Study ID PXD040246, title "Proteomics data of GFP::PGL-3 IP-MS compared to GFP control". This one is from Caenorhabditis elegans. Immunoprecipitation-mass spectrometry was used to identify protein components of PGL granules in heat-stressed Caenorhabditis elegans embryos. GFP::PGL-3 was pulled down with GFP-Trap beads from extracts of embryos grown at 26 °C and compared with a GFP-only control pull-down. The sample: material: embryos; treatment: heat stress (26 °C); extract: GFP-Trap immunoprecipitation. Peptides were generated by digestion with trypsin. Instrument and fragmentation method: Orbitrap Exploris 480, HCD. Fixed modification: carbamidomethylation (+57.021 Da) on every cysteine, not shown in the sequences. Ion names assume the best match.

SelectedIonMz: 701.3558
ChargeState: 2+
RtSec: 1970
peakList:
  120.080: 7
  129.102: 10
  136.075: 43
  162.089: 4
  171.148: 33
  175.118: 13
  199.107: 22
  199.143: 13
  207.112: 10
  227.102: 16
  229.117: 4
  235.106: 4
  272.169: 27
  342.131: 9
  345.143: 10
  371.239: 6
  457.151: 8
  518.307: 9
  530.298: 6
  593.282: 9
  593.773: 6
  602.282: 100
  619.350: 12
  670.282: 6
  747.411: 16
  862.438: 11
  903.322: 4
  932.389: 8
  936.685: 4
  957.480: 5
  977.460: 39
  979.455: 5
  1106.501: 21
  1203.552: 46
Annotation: 175.118 = y1 | 272.169 = y2 | 371.239 = y3 | 518.307 = y4 | 619.350 = y5 | 747.411 = y6 | 862.438 = y7 | 977.460 = y8 | 1106.501 = y9 | 1203.552 = y10 | 602.282 = y10^2+ | 199.143 = b2 | 593.282 = y10-H2O^2+ | 593.773 = y10-NH3^2+ | 171.148 = a2 | 199.107 = PE-CO internal | 227.102 = PE internal | 457.151 = PEDD internal | 120.080 = immonium F
Leading candidate: VVPEDDQTFVPR
Probability: 99%
Modified residues: none
Molecular formula: C62H96N16O21
Calculated monoisotopic mass: 1400.6936 Da
Share of listed intensity explained: 76%
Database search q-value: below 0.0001
Species: Caenorhabditis elegans
Stretches of unproven order: none